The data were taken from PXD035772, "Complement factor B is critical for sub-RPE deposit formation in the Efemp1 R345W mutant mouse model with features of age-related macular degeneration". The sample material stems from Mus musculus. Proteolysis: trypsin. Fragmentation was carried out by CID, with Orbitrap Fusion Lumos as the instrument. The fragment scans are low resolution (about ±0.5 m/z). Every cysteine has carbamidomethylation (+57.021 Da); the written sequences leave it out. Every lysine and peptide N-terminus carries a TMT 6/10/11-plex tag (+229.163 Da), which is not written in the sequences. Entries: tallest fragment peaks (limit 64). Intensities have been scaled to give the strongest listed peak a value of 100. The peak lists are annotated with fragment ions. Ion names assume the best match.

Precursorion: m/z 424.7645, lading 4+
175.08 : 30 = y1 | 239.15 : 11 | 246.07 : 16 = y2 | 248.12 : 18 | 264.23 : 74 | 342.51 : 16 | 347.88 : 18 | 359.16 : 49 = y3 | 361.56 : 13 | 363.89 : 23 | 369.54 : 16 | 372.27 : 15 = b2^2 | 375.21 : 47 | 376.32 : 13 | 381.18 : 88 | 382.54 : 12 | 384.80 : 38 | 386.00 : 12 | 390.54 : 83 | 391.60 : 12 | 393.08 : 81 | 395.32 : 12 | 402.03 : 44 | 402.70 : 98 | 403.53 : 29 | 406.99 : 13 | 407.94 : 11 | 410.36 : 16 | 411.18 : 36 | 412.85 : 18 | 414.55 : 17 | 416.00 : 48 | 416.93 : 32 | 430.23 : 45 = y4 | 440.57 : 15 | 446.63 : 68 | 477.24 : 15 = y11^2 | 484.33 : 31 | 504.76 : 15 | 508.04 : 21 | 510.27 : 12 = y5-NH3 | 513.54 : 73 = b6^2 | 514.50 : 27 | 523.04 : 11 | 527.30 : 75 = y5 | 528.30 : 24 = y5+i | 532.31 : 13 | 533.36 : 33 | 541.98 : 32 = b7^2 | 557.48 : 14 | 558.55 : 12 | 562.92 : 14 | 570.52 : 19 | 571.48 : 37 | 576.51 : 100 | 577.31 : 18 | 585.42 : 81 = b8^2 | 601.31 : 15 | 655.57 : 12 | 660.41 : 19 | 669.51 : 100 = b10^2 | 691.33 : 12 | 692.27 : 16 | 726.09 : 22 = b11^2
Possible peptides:
* RKPGAGGSPALAR	near certain, 99%
Mods: only the fixed ones | Chemical formula: C68[13C]8H132N22[15N]2O19 | Monoisotopic mass: 1695.0310 Da | Mass error: -1.2 ppm | Source protein: MAP7 domain-containing protein 1 (Map7d1, A2AJI0) | Stretches of unproven order: R1-K2, P3-G6